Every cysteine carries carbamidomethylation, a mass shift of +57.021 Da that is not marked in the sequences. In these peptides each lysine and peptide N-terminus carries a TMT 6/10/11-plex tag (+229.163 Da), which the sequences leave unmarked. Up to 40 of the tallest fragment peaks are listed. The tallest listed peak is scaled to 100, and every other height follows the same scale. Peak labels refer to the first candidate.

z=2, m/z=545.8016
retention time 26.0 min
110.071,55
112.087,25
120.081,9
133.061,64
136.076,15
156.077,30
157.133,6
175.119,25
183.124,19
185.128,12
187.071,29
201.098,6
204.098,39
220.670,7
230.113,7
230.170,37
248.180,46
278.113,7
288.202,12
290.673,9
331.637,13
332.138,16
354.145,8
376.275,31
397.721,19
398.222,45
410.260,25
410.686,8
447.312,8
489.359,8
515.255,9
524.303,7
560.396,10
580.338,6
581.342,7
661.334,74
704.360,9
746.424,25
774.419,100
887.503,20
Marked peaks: 133.061 y1 | 187.071 y2-NH3 | 204.098 y2 | 230.170 whole tag | 746.424 a5 | 774.419 b5 | 887.503 b6
Call: LTTDNLAN (possible, 40%) or another sequence or form (possible, 60%)
Neutral mass: 1089.589 Da

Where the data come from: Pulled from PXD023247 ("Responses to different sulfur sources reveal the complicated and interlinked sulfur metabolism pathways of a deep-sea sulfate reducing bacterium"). The sample analysed here came from Oceanidesulfovibrio marinus. Experimental condition: run type: fraction series; strain: CS1; material: cells. The peptides result from digestion with trypsin. For these measurements the instrument was Q Exactive Plus and fragmentation was done by HCD.